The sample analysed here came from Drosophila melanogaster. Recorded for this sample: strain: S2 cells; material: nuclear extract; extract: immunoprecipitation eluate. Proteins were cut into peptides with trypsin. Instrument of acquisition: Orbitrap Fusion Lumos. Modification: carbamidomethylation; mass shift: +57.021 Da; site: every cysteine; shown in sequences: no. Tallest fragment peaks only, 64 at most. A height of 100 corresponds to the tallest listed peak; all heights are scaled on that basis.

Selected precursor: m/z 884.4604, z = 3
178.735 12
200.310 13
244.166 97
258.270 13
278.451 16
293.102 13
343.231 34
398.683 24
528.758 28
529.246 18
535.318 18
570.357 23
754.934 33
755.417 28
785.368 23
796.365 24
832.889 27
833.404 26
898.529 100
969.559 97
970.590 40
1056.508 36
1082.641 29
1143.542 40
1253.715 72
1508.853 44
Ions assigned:
y2 244.166
y3 343.231
y5 570.357
y8 898.529
y9 969.559
y10 1082.641
y12 1253.715
y15 1508.853
y15(2+) 754.934
b7 796.365
b9 1056.508
b9(2+) 528.758
b10 1143.542
b15(2+) 785.368
b16-H2O(2+) 832.889
b16-NH3(2+) 833.404
Candidate sequences:
* QHVVANM(+15.99)IM(+15.99)SPSAGNLASQIQVVPK, strong
Modifications: oxidation on M7 and oxidation on M9; Precursor error: +0.9 ppm; Bonds covered: 10 of 24; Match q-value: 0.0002; Protein's organism: Drosophila melanogaster; Precursor neutral mass: 2650.359 Da